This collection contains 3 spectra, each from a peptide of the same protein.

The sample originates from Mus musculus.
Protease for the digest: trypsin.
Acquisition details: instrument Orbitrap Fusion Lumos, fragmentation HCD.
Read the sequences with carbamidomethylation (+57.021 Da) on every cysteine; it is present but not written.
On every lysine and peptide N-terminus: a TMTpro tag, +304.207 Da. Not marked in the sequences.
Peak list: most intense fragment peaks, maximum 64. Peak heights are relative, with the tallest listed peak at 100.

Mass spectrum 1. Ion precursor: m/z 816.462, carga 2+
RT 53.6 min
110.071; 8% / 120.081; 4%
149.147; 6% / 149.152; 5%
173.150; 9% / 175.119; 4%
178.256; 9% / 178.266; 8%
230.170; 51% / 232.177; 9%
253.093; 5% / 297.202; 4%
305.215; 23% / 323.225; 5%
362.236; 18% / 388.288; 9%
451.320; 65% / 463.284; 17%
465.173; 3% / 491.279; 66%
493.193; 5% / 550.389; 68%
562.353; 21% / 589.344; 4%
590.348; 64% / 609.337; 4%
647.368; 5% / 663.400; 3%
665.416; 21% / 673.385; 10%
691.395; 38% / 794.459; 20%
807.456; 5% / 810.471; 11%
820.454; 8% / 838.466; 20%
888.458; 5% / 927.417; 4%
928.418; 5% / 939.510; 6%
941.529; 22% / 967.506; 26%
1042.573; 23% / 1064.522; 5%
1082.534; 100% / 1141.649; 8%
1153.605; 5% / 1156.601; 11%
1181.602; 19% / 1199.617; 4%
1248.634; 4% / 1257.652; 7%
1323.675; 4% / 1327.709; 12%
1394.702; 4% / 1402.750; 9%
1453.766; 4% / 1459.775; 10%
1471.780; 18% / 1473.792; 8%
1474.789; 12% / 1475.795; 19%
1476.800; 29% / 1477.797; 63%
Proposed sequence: GEVTFEDVK, probability 0.99
Assignments:
* 1082.53 = b7
* 550.39 = y2
* 491.28 = b2
* 451.32 = y1
* 590.35 = b3
* 691.40 = b4
* 967.51 = b6
* 305.22 = cleaved tag
* 1042.57 = y6
* 941.53 = y5
* 665.42 = y3
* 562.35 = a3
* 794.46 = y4
* 838.47 = b5
* 1181.60 = b8
* 362.24 = b1
* 463.28 = a2
* 810.47 = a5
* 673.39 = b4-H2O
* 820.45 = b5-H2O
* 1141.65 = y7
* 939.51 = a6
* 1064.52 = b7-H2O
* 807.46 = p-H2O++
* 1153.61 = a8
* 493.19 = internal TFED
* 120.08 = Imm-F
* 663.40 = a4

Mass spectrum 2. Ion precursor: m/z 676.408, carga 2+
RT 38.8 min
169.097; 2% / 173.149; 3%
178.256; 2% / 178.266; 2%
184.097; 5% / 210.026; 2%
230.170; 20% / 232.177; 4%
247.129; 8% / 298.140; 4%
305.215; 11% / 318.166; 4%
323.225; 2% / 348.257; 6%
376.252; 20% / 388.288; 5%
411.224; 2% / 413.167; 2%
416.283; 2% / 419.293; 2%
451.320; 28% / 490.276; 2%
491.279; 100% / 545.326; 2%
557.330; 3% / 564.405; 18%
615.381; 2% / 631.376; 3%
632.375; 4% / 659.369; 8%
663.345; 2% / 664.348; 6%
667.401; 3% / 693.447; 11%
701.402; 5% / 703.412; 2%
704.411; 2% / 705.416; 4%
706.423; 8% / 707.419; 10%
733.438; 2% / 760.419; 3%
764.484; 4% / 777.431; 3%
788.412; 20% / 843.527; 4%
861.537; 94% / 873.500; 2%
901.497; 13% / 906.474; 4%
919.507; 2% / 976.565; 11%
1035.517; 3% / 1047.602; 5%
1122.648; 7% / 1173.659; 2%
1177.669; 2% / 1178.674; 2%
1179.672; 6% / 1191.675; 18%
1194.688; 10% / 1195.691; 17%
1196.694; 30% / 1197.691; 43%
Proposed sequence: ADPAELK, probability 0.99
Assignments:
* 491.28 = b2
* 861.54 = y5
* 451.32 = y1
* 788.41 = b5
* 376.25 = b1
* 564.41 = y2
* 901.50 = b6
* 693.45 = y3
* 976.57 = y6
* 305.22 = cleaved tag
* 659.37 = b4
* 348.26 = a1
* 764.48 = y4
* 298.14 = internal PAE
* 843.53 = y5-H2O
* 667.40 = p-H2O++
* 760.42 = a5
* 631.38 = a4
* 411.22 = internal PAEL
* 873.50 = a6
* 169.10 = internal PA
* 413.17 = internal DPAE

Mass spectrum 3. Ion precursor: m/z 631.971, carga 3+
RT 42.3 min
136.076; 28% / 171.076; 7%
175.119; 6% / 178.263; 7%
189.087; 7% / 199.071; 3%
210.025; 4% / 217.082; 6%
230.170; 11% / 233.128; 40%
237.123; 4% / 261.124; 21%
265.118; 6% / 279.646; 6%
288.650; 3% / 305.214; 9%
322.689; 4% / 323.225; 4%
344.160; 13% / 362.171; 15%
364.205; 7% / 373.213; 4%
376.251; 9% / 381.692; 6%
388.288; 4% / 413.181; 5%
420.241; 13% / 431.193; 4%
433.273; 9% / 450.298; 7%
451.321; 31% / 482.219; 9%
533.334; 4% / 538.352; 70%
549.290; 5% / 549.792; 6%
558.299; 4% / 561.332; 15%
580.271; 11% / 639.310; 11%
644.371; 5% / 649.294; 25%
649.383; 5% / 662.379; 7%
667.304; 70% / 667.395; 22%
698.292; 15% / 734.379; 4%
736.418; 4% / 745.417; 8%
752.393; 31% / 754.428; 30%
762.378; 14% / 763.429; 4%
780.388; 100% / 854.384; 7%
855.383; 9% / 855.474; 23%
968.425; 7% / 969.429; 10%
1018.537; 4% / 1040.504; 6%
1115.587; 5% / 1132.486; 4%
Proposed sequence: AGQTTYNGVTDCFR, probability 0.90
Assignments:
* 136.08 = Imm-Y
* 561.33 = b3
* 698.29 = y5
* 305.21 = cleaved tag
* 433.27 = b2
* 482.22 = y3
* 376.25 = b1
* 745.42 = b5-H2O
* 968.43 = y8
* 662.38 = b4
* 854.38 = y7
* 175.12 = y1
* 644.37 = b4-H2O
* 763.43 = b5
* 533.33 = a3
Probable co-eluting peptide: DCSLPYTSESK, charge 3, m/z 632.33; its peaks: y1 451.32, y2 538.35, b2 580.27, b3 667.30, y3 667.40, y4 754.43, b4 780.39, y5 855.47, y6 1018.54, b6 1040.50, y7 1115.59

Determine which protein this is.
Electrogenic aspartate/glutamate antiporter SLC25A13, mitochondrial (Slc25a13, Q9QXX4).

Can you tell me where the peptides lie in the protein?
ADPAELK (12-18), GEVTFEDVK (105-113), AGQTTYNGVTDCFR (555-568).

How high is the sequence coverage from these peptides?
covered=30; length=676 residues; coverage=4%